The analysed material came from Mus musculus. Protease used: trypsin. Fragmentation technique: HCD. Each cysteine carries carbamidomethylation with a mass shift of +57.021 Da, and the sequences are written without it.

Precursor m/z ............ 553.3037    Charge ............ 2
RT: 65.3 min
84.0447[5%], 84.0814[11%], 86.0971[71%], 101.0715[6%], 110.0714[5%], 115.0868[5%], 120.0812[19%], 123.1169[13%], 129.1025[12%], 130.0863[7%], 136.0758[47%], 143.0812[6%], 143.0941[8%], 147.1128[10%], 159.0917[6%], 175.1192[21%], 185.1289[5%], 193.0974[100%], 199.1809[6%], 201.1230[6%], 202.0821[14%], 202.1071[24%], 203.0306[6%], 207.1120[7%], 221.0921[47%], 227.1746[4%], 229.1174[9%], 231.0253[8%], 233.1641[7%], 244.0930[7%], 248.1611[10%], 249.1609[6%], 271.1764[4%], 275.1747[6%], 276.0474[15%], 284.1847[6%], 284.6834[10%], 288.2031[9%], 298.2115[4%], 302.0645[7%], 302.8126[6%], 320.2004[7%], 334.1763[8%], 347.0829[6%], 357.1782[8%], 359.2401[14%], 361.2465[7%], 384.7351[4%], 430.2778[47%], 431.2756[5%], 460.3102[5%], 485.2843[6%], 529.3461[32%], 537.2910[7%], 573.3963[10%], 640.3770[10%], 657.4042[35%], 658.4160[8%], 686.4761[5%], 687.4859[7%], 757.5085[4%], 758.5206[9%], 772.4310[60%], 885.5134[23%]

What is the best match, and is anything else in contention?
1. GYLDQVAALR: firm

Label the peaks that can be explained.
175.1192  y1
288.2031  y2
359.2401  y3
430.2778  y4
529.3461  y5
657.4042  y6
772.4310  y7
885.5134  y8
221.0921  b2
334.1763  b3
271.1764  y2-NH3
640.3770  y6-NH3
193.0974  a2
115.0868  int(AA-CO)
143.0812  int(AA)
185.1289  int(AL)
201.1230  int(LD-CO)
229.1174  int(LD)
244.0930  int(DQ)
357.1782  int(LDQ)
84.0447  immonium Q-NH3
86.0971  immonium L/I
101.0715  immonium Q
136.0758  immonium Y